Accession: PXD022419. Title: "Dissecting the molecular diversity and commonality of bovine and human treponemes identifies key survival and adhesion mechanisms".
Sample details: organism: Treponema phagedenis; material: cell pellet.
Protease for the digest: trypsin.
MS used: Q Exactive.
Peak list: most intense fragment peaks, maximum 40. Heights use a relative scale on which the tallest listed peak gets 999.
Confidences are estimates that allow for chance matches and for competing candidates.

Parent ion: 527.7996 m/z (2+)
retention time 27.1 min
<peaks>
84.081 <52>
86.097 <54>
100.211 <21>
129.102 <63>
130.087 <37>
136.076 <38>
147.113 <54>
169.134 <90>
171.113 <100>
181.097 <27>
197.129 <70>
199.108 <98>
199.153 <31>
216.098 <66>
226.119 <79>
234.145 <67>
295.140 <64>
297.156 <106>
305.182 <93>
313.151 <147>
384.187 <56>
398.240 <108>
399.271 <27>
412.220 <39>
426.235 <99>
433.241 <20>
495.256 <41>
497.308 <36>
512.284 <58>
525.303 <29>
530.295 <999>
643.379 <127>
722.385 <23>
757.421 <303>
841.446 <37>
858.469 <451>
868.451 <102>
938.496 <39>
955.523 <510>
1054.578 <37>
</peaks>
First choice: VPTNIPQASK, probability 0.99
Mods: none
Formula: C46H79N13O15
Share of listed intensity explained: 91%
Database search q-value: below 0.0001
Source protein: Flagellar filament outer layer protein FlaA (FUT82_03550, A0A0B7GV46)
Observed mass: 1053.585 Da
Ion assignments:
m/z 84.081: K-17 immonium
m/z 86.097: L/I immonium
m/z 129.102: y1-18
m/z 130.087: y1-17
m/z 147.113: y1
m/z 169.134: a2
m/z 171.113: int PT-28
m/z 181.097: int PT-18
m/z 197.129: b2
m/z 199.108: int PT
m/z 216.098: int TN
m/z 226.119: int PQ
m/z 234.145: y2
m/z 295.140: int PTN-18
m/z 297.156: int PQA
m/z 305.182: y3
m/z 313.151: int PTN
m/z 384.187: int PQAS
m/z 412.220: b4
m/z 426.235: int PTNI
m/z 433.241: y4
m/z 497.308: a5
m/z 512.284: y5-18
m/z 525.303: b5
m/z 530.295: y5
m/z 643.379: y6
m/z 757.421: y7
m/z 841.446: y8-17
m/z 858.469: y8
m/z 938.496: y9-17
m/z 955.523: y9